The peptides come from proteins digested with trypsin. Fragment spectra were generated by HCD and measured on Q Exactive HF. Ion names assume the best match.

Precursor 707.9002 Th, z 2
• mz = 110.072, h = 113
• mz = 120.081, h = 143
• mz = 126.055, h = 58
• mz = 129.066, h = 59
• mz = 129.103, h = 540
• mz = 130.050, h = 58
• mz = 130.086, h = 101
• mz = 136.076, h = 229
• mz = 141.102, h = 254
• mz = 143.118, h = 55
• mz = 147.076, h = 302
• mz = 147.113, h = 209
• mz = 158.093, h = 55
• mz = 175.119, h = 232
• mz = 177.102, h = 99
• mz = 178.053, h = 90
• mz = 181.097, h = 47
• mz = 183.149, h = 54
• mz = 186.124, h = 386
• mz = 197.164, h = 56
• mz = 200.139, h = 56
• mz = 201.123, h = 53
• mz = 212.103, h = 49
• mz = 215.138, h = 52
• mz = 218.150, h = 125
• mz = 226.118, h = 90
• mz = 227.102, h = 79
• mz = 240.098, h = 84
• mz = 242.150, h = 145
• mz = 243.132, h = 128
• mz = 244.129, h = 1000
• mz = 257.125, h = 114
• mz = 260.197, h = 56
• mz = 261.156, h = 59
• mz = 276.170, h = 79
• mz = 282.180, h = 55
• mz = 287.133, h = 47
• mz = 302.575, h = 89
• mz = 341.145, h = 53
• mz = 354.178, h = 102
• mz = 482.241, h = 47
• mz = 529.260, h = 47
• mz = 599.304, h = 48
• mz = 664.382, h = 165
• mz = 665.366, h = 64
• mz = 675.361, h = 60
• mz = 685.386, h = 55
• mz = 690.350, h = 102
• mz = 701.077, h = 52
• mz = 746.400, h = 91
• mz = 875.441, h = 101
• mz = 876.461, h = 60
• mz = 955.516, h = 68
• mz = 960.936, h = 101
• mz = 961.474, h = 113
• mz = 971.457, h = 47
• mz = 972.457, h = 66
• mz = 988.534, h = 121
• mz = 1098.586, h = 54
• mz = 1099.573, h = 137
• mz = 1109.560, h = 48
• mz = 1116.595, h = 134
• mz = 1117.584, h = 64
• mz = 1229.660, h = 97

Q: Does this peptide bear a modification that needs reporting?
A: Yes, the peptide carries carbamidomethylation on the N-terminus.

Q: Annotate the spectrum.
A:
y1-18 129.103
y1-17 130.086
y1 147.113
b1 186.124
y2-18 200.139
y2-17 201.123
y2 218.150
b2-17 282.180
int(ATN) 287.133
y6 675.361
y7 746.400
y8 875.441
b8 955.516
y9 988.534
y10-18 1098.586
y10-17 1099.573
y10 1116.595
y11 1229.660

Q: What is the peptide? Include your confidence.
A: [Carbamidomethyl]-KLQLEATNIEAK [fairly confident, 85%] or another sequence or form [doubtful, 15%]

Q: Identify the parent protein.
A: Nucleosome assembly protein NAP-1 (GEV33_010824, A0A8J6HDA7), residues 66 to 77.

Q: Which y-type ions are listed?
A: y1, y2, y6, y7, y8, y9, y10 and y11.

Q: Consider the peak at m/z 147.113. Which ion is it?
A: The peak at m/z 147.113 is the ion y1, which here means the last residue (K), charge 1+.